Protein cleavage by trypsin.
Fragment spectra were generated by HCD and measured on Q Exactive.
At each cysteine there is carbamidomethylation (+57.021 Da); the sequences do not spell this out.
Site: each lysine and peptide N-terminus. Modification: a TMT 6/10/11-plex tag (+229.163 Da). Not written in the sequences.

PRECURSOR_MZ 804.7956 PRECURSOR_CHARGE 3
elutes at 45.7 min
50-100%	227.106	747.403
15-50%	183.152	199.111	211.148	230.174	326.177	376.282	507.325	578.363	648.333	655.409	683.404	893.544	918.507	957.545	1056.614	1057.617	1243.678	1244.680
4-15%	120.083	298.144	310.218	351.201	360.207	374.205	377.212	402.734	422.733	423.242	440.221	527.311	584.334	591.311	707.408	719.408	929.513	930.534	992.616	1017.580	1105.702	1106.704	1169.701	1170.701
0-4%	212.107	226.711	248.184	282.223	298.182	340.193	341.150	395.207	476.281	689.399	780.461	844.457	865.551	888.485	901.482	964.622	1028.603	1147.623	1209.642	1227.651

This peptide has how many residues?
Residue count: 18.

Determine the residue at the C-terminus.
Lysine, written K.

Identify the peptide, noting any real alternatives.
M[+15.9949]VDGVPLVIPEVNPEAMK, probability 0.99

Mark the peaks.
747.403 b5; 227.106 internal PE; 683.404 b5-CH4SO; 957.545 b7; 578.363 y3; 376.282 y1; 199.111 internal PE-CO; 211.148 internal PL; 1244.680 y9 M+1; 230.174 whole tag; 1243.678 y9; 507.325 y2; 918.507 y6; 648.333 b4; 183.152 internal PL-CO; 1057.617 b8 M+1; 1056.614 b8; 893.544 b7-CH4SO; 326.177 internal PEV; 719.408 y11-H2O^2+; 440.221 internal PEVN; 992.616 b8-CH4SO; 527.311 b3-CH4SO; 584.334 b4-CH4SO; 310.218 internal VPL; 591.311 b3; 707.408 y4; 402.734 y5^2+; 1170.701 b9 M+1; 1106.704 b9-CH4SO M+1; 298.144 internal PEA; 1017.580 y7; 1105.702 b9-CH4SO; 1169.701 b9; 377.212 b1; 341.150 internal NPE; 689.399 y4-H2O; 212.107 internal NP; 901.482 y6-NH3; 780.461 b6-CH4SO; 476.281 b2; 340.193 internal IPE; 844.457 b6